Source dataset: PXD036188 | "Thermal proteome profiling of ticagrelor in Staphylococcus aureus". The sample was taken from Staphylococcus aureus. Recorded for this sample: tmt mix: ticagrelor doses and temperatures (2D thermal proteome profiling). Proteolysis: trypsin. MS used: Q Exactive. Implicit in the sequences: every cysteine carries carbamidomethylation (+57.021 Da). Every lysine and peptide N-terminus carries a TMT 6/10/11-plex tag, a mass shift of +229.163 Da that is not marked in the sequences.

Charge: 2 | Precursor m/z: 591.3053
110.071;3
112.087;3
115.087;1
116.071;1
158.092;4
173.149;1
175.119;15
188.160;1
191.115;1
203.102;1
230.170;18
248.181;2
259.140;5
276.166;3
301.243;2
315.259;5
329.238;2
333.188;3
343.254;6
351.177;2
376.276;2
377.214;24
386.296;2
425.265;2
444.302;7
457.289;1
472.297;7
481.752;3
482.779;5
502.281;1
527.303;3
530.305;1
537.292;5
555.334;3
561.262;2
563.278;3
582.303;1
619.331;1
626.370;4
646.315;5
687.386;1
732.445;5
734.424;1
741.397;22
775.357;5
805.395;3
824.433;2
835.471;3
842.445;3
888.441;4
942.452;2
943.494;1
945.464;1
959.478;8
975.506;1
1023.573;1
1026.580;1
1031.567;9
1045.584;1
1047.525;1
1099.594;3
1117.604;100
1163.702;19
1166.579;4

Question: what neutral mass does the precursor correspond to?
1180.596 Da, from (m/z − 1.00728) × 2.

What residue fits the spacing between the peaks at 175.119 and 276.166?
Measured gap 101.047 versus residue mass 101.048: a match to threonine (T).

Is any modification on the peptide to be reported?
Yes. Modification list: oxidation on M3.

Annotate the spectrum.
y1 175.119 | y2 276.166 | y3 377.214 | y5 563.278 | b1 343.254 | b2 472.297 | b3 619.331 | b5 805.395 | y1-NH3 158.092 | y2-NH3 259.140 | y6-CH4SO 646.315 | y7-CH4SO 775.357 | b3-CH4SO 555.334 | b4-CH4SO 626.370 | b5-CH4SO 741.397 | b6-CH4SO 842.445 | b6-H2O 888.441 | b7-CH4SO 943.494 | a1 315.259 | a2 444.302 | precursor-H2O++ 582.303 | immonium R-NH3 112.087 | intact tag 230.170

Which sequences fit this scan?
LEM[+15.9949]ADTTR
Reliability: 0.99
Alternative assignments: -

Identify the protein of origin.
Putative long chain fatty acid-CoA ligase VraA (bclA, A0A0D6GTD2), residues 169 to 176 (other genes whose proteins hold it: 12).

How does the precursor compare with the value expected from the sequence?
The calculated value is m/z 591.3053, and the resulting error is 0.0 ppm.

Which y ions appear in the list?
y1, y2, y3 and y5.